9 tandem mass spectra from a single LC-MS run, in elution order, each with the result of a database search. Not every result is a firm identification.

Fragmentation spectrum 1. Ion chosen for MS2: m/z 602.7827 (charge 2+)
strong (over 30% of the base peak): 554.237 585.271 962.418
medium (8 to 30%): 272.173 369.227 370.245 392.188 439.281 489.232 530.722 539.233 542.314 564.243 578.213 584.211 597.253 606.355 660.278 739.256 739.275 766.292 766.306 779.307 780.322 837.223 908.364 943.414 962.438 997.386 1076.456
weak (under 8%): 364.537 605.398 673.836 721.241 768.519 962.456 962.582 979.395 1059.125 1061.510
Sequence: KNPVTSTY(ph)SK
Estimated probability: 0.90
Monoisotopic mass: 1203.5537 Da
Mass error: -2.3 ppm
Explained intensity: 20%
Neutral mass: 1203.551 Da
Residues the ladder does not order: P3-V4, T5-S6, T7-K10
Fragment annotation: y4 578.213, y6 766.306, y8 962.418, y9 1076.456

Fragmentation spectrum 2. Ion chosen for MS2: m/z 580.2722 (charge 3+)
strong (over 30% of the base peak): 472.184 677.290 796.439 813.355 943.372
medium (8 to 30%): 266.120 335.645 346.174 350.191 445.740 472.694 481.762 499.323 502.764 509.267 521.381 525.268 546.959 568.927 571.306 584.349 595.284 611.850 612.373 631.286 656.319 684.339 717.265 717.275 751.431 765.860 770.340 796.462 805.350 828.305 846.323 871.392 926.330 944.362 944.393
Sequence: LSGKPQNAPEGY(ph)QNR
Estimated probability: 0.90
Monoisotopic mass: 1737.7836 Da
Mass error: +6.4 ppm
Explained intensity: 48%
Neutral mass: 1737.795 Da
Residues the ladder does not order: S2-K4, P5-A8, G11-R15
Fragment annotation: y7^2 472.184, b10-H2O^2 502.764, y11^2 677.290, y5 717.275, b8 796.439, y14^2 813.355, y6-H2O 828.305, y6 846.323, y7-NH3 926.330, y7 943.372

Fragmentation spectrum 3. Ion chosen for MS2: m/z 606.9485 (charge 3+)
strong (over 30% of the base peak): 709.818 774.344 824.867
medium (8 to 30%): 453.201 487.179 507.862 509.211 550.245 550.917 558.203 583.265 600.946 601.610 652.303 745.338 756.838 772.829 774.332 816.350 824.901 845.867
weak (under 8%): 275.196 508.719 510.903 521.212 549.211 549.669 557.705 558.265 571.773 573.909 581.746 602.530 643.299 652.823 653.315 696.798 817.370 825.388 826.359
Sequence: AVTEDGKVDY(ph)RTEQK
Estimated probability: 0.90
Monoisotopic mass: 1817.8197 Da
Mass error: +2.2 ppm
Explained intensity: 52%
Neutral mass: 1817.824 Da
Residues the ladder does not order: G6-E13, Q14-K15
Fragment annotation: y13^3 550.245, y14^3 583.265, p-H2O^3 600.946, y10-H2O^2 643.299, y10^2 652.303, y11^2 709.818, b13^2 772.829, y12^2 774.344, y13-NH3^2 816.350, y13^2 824.867

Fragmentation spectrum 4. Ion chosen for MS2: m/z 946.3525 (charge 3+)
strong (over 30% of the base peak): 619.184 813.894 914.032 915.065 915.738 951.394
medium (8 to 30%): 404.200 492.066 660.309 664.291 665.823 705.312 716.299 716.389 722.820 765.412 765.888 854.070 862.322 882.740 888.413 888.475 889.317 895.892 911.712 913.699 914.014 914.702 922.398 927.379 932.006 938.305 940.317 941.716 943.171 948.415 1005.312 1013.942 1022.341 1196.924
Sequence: RC(cam)QTAEADS(ph)ES(ph)DHEVPEPESEM(ox)K
Estimated probability: 0.30
Not ruled out: RC(cam)QT(ph)AEADS(ph)ESDHEVPEPESEM(ox)K (prob. 0.20); RC(cam)QT(ph)AEADSES(ph)DHEVPEPESEM(ox)K (prob. 0.10)
Positional isomers that this scan does not fully resolve.
Neutral mass: 2836.036 Da
Fragment annotation (top candidate): y11^2 664.291, b15-H3PO4^2 889.317, p-H3PO4^3 913.699, p-H3PO4^3 M+1 914.032, b15^2 938.305, y20^2 1196.924

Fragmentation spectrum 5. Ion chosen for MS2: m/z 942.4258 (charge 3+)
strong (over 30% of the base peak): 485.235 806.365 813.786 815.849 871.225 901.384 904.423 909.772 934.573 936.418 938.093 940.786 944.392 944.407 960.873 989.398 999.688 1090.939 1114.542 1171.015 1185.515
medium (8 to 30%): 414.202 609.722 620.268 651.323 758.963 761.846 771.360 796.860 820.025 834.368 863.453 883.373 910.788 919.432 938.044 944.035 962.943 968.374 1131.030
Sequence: VNEAAPEKPQDDSGTAGGISSTS(ph)ASVNR
Estimated probability: 0.30
Not ruled out: VNEAAPEKPQDDSGTAGGISSTSAS(ph)VNR (prob. 0.20); VNEAAPEKPQDDSGTAGGISS(ph)TSASVNR (prob. 0.05)
Positional isomers that this scan does not fully resolve.
Neutral mass: 2824.256 Da
Fragment annotation (top candidate): b4 414.202, b5 485.235, b15-NH3^2 761.846, b16-H2O^2 796.860, b17^2 834.368, y8-H2O 883.373, y8 901.384, p-H3PO4^3 909.772, b19^2 919.432, p-H2O^3 936.418, b20^2 962.943, y23^2 1171.015

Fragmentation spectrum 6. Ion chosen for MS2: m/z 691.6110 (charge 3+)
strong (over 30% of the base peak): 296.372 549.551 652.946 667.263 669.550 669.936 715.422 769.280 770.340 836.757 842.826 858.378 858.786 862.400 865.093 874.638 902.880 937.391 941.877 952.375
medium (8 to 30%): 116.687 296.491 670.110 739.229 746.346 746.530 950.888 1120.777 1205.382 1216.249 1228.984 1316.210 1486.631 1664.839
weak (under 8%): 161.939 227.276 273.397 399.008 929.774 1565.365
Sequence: TASETRSEGS(ph)EY(ph)EEIPK
Estimated probability: 0.70
Not ruled out: TASETRS(ph)EGSEY(ph)EEIPK (prob. 0.10)
Positional isomers that this scan does not fully resolve.
Neutral mass: 2071.811 Da
Fragment annotation (top candidate): y13^2 842.826, y6 858.378, b14^2 858.786, b8 862.400, y16-H3PO4^2 937.391, y15-H2O^2 941.877

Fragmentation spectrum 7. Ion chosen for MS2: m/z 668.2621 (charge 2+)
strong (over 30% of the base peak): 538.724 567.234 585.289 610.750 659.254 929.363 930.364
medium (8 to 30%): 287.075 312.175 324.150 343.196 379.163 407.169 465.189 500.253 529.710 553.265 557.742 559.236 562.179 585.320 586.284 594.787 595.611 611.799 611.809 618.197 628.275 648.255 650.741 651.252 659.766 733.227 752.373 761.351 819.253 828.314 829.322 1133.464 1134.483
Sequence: DSGFTY(ph)SWHR
Estimated probability: 0.99
Monoisotopic mass: 1334.5081 Da
Mass error: +1.1 ppm
Explained intensity: 51%
Neutral mass: 1334.510 Da
Residues the ladder does not order: S7-W8, H9-R10
Fragment annotation: y2 312.175, y6^2 465.189, y7-H2O^2 529.710, y7^2 538.724, y8^2 567.234, y4 585.289, y9^2 610.750, internal-TY(ph)SW 618.197, p-H2O^2 659.254, b6-H2O 733.227, y5 828.314, y6 929.363, y8 1133.464

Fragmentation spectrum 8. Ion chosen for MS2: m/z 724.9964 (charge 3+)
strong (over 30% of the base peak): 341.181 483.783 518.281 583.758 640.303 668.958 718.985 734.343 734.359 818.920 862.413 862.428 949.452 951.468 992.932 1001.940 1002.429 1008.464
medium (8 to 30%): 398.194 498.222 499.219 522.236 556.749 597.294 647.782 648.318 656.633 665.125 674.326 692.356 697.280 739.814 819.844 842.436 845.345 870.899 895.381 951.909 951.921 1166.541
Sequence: AVTSGHY(ph)VLSESQSELEEK
Estimated probability: 0.90
Monoisotopic mass: 2171.9624 Da
Mass error: +2.3 ppm
Explained intensity: 33%
Neutral mass: 2171.967 Da
Residues the ladder does not order: A1-V2, T3-V8, S10-E11, S14-E15, L16-K19
Fragment annotation: b4-H2O 341.181, y4 518.281, p-H2O^3 718.985, y6 734.359, b15-NH3^2 819.844, y7 862.413, b8 895.381, y8 949.452, y17-H2O^2 992.932, y17^2 1001.940, b9 1008.464

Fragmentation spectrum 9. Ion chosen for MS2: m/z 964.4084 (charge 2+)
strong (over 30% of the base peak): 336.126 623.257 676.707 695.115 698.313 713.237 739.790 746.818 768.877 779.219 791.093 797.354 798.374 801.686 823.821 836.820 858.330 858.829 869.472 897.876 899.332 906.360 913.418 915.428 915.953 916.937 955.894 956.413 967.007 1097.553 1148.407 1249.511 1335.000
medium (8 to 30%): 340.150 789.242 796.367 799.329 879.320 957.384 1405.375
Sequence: LVPFDHAESTY(ph)GLY(ph)R
Estimated probability: 0.35
Not ruled out: LVPFDHAES(ph)TY(ph)GLYR (prob. 0.10); LVPFDHAES(ph)TYGLY(ph)R (prob. 0.05); LVPFDHAEST(ph)Y(ph)GLYR (prob. 0.05)
Positional isomers that this scan does not fully resolve.
Neutral mass: 1926.802 Da
Fragment annotation (top candidate): b13-H2O^2 746.818, y13^2 858.330, y13^2 M+1 858.829, y14-NH3^2 899.332, p-H3PO4^2 915.428, p-NH3^2 955.894, y8 1148.407

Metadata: The sample was taken from Homo sapiens. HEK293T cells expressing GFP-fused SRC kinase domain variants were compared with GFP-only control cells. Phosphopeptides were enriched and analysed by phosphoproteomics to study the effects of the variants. The sample: strain: HEK293T; material: cell lysate; extract: TiO2 phosphopeptide enrichment. The peptides result from digestion with trypsin.